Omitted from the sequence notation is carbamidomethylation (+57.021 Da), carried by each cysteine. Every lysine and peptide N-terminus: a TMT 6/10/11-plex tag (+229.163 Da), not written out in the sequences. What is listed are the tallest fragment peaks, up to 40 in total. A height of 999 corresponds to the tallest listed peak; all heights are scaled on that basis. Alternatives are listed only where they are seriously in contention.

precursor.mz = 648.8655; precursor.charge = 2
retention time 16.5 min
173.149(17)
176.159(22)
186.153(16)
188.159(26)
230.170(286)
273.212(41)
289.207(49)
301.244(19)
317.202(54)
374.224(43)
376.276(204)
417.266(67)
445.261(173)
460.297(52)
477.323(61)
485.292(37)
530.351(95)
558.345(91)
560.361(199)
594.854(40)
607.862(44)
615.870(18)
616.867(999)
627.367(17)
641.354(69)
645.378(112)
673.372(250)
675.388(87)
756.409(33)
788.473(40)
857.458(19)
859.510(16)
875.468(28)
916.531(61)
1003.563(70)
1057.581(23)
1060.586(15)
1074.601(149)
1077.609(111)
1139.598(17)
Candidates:
  SGAIDM(ox)TK, probability 0.99
Molecular formula: C49[13C]8H99N11[15N]2O18S
Monoisotopic mass: 1295.7161 Da
Error: +0.3 ppm
Intensity explained: 79%
Cleavages seen: 7 of 7
Order taken from the database: none
Fragment annotation:
230.17 intact tag
289.21 a1
317.20 b1
374.22 b2
376.28 y1
417.27 a3
445.26 b3
460.30 y2-NH3
477.32 y2
530.35 a4
558.35 b4
560.36 y3-CH4SO
616.87 parent-CH4SO^2
645.38 a5
673.37 b5
675.39 y4-CH4SO
756.41 b6-CH4SO
788.47 y5-CH4SO
857.46 b7-CH4SO
859.51 y6-CH4SO
916.53 y7-CH4SO

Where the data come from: Sample species: Rattus norvegicus. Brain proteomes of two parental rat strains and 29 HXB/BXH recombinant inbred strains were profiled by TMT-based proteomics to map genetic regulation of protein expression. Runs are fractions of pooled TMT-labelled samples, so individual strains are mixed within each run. Conditions of this sample: material: whole brain. Enzymatic digestion was performed using trypsin. Fragmentation: HCD; instrument: Orbitrap Fusion.